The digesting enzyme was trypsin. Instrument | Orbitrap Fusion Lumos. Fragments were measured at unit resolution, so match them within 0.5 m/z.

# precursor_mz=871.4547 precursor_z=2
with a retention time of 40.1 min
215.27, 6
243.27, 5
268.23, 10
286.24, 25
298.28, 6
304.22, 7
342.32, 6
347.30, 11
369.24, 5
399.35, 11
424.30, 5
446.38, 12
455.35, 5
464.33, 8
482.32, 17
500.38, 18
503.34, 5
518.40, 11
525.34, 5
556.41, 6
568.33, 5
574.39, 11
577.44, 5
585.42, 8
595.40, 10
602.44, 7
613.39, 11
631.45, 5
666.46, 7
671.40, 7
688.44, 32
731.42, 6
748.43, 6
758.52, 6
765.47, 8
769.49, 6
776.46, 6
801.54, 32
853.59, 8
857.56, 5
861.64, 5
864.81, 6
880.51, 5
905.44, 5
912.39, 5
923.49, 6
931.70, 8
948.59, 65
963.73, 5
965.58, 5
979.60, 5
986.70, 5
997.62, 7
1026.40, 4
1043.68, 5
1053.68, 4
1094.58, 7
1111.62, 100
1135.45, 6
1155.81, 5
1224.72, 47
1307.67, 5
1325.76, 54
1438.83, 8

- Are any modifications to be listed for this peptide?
  No, none.

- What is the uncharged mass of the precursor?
  Neutral mass = 2 × (m/z − 1.00728) = 1740.895 Da.

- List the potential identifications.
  {"DSTLTLYFINQVAEK": "confident, 99%"}

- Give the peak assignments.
  286.24: b3-H2O | 304.22: b3 | 347.30: y3 | 399.35: b4-H2O | 446.38: y4 | 500.38: b5-H2O | 518.40: b5 | 574.39: y5 | 613.39: b6-H2O | 631.45: b6 | 671.40: y6-NH3 | 688.44: y6 | 776.46: b7-H2O | 801.54: y7 | 923.49: b8-H2O | 948.59: y8 | 1094.58: y9-NH3 | 1111.62: y9 | 1224.72: y10 | 1307.67: y11-H2O | 1325.76: y11

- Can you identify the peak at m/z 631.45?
  Ion: b6. m/z: 631.45. Corresponds to the first 6 residues (DSTLTL), charge 1+.